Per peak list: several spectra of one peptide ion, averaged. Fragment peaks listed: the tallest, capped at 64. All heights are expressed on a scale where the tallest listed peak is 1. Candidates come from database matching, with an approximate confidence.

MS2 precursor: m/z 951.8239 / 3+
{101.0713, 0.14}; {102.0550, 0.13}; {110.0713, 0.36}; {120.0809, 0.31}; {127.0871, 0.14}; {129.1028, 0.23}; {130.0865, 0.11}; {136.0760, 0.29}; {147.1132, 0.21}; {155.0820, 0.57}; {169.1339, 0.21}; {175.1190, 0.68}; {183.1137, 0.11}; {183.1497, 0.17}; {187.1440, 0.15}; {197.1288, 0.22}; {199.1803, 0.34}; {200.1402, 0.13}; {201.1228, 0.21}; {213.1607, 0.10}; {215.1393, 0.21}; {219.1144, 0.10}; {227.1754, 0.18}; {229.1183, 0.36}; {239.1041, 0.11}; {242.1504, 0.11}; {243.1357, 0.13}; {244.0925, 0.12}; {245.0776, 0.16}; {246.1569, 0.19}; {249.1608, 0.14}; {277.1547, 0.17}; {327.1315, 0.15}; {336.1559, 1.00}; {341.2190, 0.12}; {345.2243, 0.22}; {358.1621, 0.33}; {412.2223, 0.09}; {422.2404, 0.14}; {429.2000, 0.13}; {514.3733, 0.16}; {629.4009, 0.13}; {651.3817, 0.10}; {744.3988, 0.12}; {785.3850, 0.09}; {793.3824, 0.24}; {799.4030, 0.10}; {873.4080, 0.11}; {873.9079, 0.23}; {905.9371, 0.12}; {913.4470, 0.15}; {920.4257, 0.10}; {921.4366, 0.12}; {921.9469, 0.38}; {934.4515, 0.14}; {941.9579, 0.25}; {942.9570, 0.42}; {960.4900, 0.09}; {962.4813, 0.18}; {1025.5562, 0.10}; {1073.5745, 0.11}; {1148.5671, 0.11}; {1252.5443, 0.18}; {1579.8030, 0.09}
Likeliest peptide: LYLNYLHVTQHNTPDGGIPTIGLPGY 60%
Fragment annotation: y2 (239.10), y3 (336.16), b2 (277.15), b13 2+ (799.40), b17 2+ (962.48), y19-NH3 2+ (960.49), b13-H2O (1579.80), a2 (249.16), imm Q (101.07), imm H (110.07), imm Y (136.08)

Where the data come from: The sample was sourced from Escherichia coli. The peptide ions were fragmented by HCD.